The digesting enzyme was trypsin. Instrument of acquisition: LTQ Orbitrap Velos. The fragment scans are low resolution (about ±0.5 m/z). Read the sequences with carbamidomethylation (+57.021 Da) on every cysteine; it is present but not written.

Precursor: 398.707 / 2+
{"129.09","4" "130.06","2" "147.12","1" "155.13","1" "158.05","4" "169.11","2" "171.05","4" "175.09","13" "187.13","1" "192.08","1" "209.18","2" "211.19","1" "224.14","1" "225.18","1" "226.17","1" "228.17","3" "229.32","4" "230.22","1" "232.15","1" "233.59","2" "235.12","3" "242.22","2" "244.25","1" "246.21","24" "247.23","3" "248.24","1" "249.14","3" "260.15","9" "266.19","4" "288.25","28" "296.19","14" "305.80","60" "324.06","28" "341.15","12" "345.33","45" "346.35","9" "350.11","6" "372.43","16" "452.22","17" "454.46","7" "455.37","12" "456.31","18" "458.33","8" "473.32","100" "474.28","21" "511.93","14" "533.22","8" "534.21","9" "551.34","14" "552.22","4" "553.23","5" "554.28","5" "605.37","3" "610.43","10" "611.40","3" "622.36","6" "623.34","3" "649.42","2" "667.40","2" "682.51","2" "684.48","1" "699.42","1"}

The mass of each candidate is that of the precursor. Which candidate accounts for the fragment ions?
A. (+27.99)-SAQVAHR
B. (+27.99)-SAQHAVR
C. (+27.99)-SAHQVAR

C, sequence (+27.99)-SAHQVAR.

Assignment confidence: 85%
Assignments:
* 473.32 = y4+
* 305.80 = y5++
* 345.33 = y3+
* 324.06 = b3+
* 246.21 = y2+
* 474.28 = y4+ isotope
* 456.31 = y4-NH3+
* 452.22 = b4+
* 296.19 = a3+
* 551.34 = b5+
* 175.09 = y1+
* 341.15 = y6++
* 610.43 = y5+
* 534.21 = b5-NH3+
* 533.22 = b5-H2O+
* 622.36 = b6+
* 552.22 = b5+ isotope
* 158.05 = y1-NH3+
* 623.34 = b6+ isotope
* 611.40 = y5+ isotope
* 605.37 = b6-NH3+
* 228.17 = y2-H2O+